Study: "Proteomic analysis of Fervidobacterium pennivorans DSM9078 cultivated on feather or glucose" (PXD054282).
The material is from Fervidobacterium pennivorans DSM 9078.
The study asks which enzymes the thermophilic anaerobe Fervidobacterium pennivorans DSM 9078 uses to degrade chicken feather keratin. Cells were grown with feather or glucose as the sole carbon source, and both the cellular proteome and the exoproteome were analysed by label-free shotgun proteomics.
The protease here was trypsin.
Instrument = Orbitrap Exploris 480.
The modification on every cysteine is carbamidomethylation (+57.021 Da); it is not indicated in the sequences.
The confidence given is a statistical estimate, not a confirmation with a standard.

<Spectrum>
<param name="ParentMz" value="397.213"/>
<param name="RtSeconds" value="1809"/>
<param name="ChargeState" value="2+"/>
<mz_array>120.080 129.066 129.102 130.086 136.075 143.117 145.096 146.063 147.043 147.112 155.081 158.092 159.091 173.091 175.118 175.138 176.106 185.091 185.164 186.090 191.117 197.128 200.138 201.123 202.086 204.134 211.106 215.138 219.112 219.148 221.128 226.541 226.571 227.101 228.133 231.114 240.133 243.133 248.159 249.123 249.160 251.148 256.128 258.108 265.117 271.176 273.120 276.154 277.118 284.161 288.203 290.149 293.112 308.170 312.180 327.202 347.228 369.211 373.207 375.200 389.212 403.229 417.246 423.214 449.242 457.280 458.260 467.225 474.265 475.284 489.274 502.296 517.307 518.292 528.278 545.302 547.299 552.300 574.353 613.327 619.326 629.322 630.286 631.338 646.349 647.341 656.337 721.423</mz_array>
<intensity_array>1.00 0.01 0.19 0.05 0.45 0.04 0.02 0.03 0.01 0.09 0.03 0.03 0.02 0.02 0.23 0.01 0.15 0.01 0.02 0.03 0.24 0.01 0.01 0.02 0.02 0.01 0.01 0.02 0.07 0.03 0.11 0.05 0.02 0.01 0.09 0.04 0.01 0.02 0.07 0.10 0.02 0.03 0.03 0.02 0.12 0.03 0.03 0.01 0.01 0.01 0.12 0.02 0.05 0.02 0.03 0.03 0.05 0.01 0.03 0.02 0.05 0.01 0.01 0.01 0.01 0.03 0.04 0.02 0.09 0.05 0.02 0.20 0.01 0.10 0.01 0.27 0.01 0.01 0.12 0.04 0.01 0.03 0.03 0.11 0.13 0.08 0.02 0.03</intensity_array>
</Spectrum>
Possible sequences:
- FTAGELR - firm, 99%
Modified residues: none
Formula: C35H56N10O11
Calculated monoisotopic mass: 792.4130 Da
Intensity explained: 39%
Bond coverage: 6 of 6
Source protein: Dinitrogenase iron-molybdenum cofactor biosynthesis domain-containing protein (Ferpe_1872, H9UEH8)
Protein positions: 137-143
Species: Fervidobacterium pennivorans
Observed mass: 792.411 Da
Order taken from the database: none
Fragment matches: 120.080 -> imm(F), 545.302 -> y5, 175.118 -> y1, 646.349 -> y6, 288.203 -> y2, 221.128 -> a2, 249.123 -> b2, 474.265 -> y4, 231.114 -> b2-H2O, 629.322 -> y6-NH3, 271.176 -> y2-NH3, 158.092 -> y1-NH3, 258.108 -> internal AGE, 528.278 -> y5-NH3, 417.246 -> y3